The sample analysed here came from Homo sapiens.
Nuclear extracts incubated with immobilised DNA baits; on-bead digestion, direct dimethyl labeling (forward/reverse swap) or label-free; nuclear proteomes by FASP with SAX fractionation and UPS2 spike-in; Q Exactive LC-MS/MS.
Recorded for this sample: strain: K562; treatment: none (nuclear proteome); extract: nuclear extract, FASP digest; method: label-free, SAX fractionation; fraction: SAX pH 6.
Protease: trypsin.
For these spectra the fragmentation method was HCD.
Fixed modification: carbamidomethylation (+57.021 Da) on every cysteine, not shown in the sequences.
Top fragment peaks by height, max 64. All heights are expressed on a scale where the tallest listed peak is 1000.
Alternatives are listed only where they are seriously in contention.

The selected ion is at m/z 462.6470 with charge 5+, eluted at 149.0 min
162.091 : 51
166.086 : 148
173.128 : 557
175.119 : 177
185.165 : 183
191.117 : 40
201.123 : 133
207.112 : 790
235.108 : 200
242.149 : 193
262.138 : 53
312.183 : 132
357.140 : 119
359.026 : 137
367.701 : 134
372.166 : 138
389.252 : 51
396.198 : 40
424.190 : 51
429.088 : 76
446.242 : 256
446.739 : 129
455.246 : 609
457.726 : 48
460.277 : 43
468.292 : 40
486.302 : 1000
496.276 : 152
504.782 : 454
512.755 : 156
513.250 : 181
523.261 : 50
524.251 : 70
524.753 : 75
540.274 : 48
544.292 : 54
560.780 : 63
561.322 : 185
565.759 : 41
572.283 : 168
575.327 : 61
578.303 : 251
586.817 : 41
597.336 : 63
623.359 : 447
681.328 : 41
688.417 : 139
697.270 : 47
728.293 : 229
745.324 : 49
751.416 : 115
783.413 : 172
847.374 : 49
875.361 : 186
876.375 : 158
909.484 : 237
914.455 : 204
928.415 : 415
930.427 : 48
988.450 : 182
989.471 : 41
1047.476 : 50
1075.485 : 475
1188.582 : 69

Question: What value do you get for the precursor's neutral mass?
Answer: 2308.199 Da, i.e. (m/z − 1.00728) × 5.

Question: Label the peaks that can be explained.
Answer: y1 +R (175.119), y3 +TL (389.252), y4 +P (486.302), y5 +H (623.359), y5(2+) (312.183), y6 +Q (751.416), y8 +GT (909.484), y8(2+) (455.246), y9(2+) +V (504.782), y10(2+) +L (561.322), b2 +SI (201.123), b5 +SFH (572.283), b9 (928.415), b10 +F (1075.485), y4-H2O (468.292), y6-NH3(2+) (367.701), y8-H2O(2+) (446.242), y8-NH3(2+) (446.739), a2 (173.128), SF-CO internal (207.112), SF internal (235.108), PSGD internal (357.140), SFH internal (372.166), GTQH internal (424.190)

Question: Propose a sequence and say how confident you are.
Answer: SISFHPSGDFILVGTQHPTLR
Reliability: firm

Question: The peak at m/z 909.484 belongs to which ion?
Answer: m/z 909.484 corresponds to y8, i.e. the last 8 residues (GTQHPTLR), charge 1+.

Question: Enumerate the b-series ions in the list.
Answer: b2, b5, b9 and b10.

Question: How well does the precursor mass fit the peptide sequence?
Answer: With a calculated m/z of 462.6466, the error comes to +1.0 ppm.

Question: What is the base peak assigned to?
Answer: The ion y4 gives the peak at m/z 486.302; it corresponds to the last 4 residues (PTLR), charge 1+.